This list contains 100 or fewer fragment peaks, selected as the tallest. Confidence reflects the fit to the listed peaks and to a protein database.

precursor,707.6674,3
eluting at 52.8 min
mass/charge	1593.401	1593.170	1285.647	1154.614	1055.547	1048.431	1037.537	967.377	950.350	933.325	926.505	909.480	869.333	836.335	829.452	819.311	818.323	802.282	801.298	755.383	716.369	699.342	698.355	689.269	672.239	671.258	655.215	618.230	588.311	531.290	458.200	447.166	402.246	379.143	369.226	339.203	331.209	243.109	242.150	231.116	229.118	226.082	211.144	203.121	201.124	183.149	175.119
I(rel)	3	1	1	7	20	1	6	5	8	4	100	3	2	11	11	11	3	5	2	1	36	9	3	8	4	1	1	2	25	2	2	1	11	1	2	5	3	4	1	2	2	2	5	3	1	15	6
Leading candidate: NQNTC[+57.0215]AFMVEPIQGEAGVR
Confidence: secure
Mods: carbamidomethylation on C5
Error: +1.2 ppm
Share of listed intensity explained: 94%
Cleavages seen: 15 of 18
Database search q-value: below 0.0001
Precursor neutral mass: 2119.980 Da
Order not shown by the fragments: N1-Q2, N3-T4, G17-V18
Fragment matches: 175.119 = y1, 183.149 = internal PI-CO, 201.124 = internal VE-CO, 203.121 = internal MV-CO, 211.144 = internal PI, 226.082 = b2-NH3, 229.118 = internal VE, 231.116 = internal MV, 242.150 = internal IQ, 243.109 = b2, 331.209 = y3, 339.203 = internal PIQ, 379.143 = internal C[+57.0215]AF, 402.246 = y4, 447.166 = internal NTC[+57.0215]A, 458.200 = b4, 531.290 = y5, 588.311 = y6, 618.230 = b5, 671.258 = b6-H2O, 672.239 = b6-NH3, 689.269 = b6, 698.355 = y7-H2O, 699.342 = y7-NH3, 716.369 = y7, 818.323 = b7-H2O, 819.311 = b7-NH3, 829.452 = y8, 836.335 = b7, 909.480 = y9-NH3, 926.505 = y9, 950.350 = b8-NH3, 967.377 = b8, 1037.537 = y10-H2O, 1048.431 = b9-H2O, 1055.547 = y10, 1154.614 = y11, 1285.647 = y12

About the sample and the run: The biological source of the sample is Schistosoma mansoni. Cleaved with trypsin.